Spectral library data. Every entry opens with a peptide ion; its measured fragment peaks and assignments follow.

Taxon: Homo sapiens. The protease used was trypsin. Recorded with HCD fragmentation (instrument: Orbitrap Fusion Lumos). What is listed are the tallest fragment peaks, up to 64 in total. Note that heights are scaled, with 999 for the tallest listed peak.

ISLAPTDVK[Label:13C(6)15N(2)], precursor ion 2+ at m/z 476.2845
110.0710 193
120.0803 628
129.1017 502
130.0857 170
136.0753 662
137.1041 111
137.1160 302 y1-H2O
143.1174 286
147.1123 323
155.1266 224 y1
157.1330 192
159.1125 188
173.1281 884 a2
175.1182 304
178.0527 148
183.1128 110 b2-H2O
185.1271 400
185.1647 183
187.1438 111
197.0914 166
197.1281 222
201.1228 748 b2
215.1021 135
215.1392 182
235.1438 201
240.1343 121
242.1477 119
254.1954 249 y2
268.1290 227
272.1705 299
284.1640 122 y5²⁺
286.1404 125
296.1975 234 b3-H2O
314.1348 268 int PTD
352.1998 138 y3-NH3
369.2237 318 y3
413.2056 169 int PTDV
452.2852 110
453.2893 116
467.7618 375
533.2975 151
549.3320 123
565.3458 743
567.3256 999 y5
575.3223 202
597.3317 122
607.3289 124
622.3162 125
626.3812 117
627.3576 124
632.8373 463
636.3663 199
638.3607 512 y6
644.3365 118
654.3760 345
661.3517 169
664.8373 355
666.3948 113
740.4261 150
747.4409 162
751.4423 513 y7
759.4748 113
838.4753 734 y8
880.4897 174
ID confidence: 99%